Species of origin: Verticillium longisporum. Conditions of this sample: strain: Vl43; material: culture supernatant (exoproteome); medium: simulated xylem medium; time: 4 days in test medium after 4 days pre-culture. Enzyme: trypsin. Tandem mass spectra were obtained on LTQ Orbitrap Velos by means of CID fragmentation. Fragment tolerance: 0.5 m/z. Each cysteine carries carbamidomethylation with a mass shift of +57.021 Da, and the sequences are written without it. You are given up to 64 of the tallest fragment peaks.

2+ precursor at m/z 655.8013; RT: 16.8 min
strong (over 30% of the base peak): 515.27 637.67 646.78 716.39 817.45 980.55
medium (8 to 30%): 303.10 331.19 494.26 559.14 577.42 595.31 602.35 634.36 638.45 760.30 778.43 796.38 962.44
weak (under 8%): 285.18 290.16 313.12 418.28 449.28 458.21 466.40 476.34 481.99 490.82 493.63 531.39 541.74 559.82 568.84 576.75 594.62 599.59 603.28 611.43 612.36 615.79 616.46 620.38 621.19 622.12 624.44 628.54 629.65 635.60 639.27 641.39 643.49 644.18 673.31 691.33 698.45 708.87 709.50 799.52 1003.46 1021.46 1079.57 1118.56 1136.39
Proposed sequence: SSGVYTGGSPGADR (prob. 0.99)
Error: -1.4 ppm | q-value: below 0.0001 | Neutral mass: 1309.588 Da
Ion assignments: 290.16 y2 | 303.10 a4 | 313.12 b4-18 | 331.19 b4 | 418.28 y4 | 476.34 b5-18 | 490.82 y10(2+) | 494.26 b5 | 515.27 y5 | 568.84 y12(2+) | 577.42 b6-18 | 595.31 b6 | 602.35 y6 | 603.28 y6 13C | 612.36 y13(2+) | 634.36 b7-18 | 641.39 y7-18 | 646.78 precursor-18(2+) | 691.33 b8-18 | 698.45 y8-18 | 709.50 b8 | 716.39 y8 | 778.43 b9-18 | 796.38 b9 | 817.45 y9 | 962.44 y10-18 | 980.55 y10 | 1003.46 b12-18 | 1021.46 b12 | 1079.57 y11